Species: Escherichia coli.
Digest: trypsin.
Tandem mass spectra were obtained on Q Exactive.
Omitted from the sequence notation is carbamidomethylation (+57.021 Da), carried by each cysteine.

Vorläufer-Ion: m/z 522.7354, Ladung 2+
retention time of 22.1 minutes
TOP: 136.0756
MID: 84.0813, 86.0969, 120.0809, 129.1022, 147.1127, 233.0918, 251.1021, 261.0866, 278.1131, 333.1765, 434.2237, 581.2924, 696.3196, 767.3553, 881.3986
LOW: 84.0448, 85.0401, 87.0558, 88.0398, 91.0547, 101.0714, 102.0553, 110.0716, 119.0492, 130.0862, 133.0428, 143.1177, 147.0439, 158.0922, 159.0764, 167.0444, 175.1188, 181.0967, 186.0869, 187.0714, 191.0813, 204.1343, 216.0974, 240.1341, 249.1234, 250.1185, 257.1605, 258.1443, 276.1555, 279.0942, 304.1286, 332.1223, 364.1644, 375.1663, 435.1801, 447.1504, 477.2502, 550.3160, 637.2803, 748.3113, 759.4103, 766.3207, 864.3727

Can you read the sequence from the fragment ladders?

The neutral mass of the precursor (m/z 522.7354, 2+) is 1043.456 Da.

y series | from C-terminus | start H2O + H+ (19.018):
y1 147.1127: +128.0949 = K
y2 276.1555: +129.0428 = E
y3 333.1765: +57.0210 = G
y4 434.2237: +101.0472 = T
y5 581.2924: +147.0687 = F
y6 696.3196: +115.0272 = D
y7 767.3553: +71.0357 = A
y8 881.3986: +114.0433 = N
Going from the last y ion to the whole peptide (MH+): 163.06 = Y

The peptide comes out as YNADFTGEK, calculated mass 1043.456 Da.

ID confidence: 0.99
Assigned peaks:
84.04 imm(E-H2O)
84.08 imm(K-NH3)
87.06 imm(N)
88.04 imm(D)
102.06 imm(E)
120.08 imm(F)
129.10 y(1)-H2O
130.09 y(1)-NH3
136.08 imm(Y)
147.11 y(1)
158.09 int. NA-CO
159.08 int. TG
186.09 int. NA
187.07 int. AD
249.12 int. FT
250.12 a(2)
258.14 y(2)-H2O
261.09 b(2)-NH3
276.16 y(2)
278.11 b(2)
332.12 b(3)-NH3
333.18 y(3)
434.22 y(4)
447.15 b(4)-NH3
581.29 y(5)
696.32 y(6)
767.36 y(7)
864.37 y(8)-NH3
881.40 y(8)